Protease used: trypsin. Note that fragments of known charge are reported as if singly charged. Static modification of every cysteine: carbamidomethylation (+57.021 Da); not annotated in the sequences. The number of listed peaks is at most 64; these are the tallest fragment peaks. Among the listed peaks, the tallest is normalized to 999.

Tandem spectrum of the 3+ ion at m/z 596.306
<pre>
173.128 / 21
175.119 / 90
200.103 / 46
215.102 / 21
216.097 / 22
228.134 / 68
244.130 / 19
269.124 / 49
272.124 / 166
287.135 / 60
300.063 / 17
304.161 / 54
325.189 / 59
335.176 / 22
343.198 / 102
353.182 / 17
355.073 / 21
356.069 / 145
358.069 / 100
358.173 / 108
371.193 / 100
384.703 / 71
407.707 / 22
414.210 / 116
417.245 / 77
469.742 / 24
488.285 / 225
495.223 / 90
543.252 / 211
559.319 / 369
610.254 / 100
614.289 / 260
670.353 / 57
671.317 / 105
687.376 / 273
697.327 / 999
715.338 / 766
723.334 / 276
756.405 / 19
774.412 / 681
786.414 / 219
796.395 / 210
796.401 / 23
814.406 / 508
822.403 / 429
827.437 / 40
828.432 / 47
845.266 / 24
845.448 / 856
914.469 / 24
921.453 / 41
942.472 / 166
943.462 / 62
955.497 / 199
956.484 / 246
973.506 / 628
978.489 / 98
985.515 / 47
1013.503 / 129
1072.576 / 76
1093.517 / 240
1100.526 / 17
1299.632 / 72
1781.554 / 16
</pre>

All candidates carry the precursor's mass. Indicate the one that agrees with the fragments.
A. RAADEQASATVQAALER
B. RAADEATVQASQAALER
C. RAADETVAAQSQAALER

Option B: RAADEATVQASQAALER. Matching the b and y ions to the spectrum gives 12 for A, 21 for B and 16 for C.

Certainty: 0.99
Peak annotations: 175.119 (y1); 200.103 (internal-QA); 216.097 (internal-SQ); 228.134 (internal-VQ); 287.135 (y2-NH3); 304.161 (y2); 358.173 (b7^2); 407.707 (b8^2); 414.210 (b4); 417.245 (y3); 488.285 (y4); 543.252 (b5); 559.319 (y5); 614.289 (b6); 670.353 (y6-NH3); 687.376 (y6); 697.327 (b7-H2O); 715.338 (b7); 756.405 (y7-H2O); 774.412 (y7); 786.414 (a8); 796.395 (b8-H2O); 814.406 (b8); 827.437 (y8-H2O); 845.448 (y8); 914.469 (a9); 942.472 (b9); 955.497 (y9-H2O); 956.484 (y9-NH3); 973.506 (y9); 1013.503 (b10); 1072.576 (y10); 1100.526 (b11); 1299.632 (b13)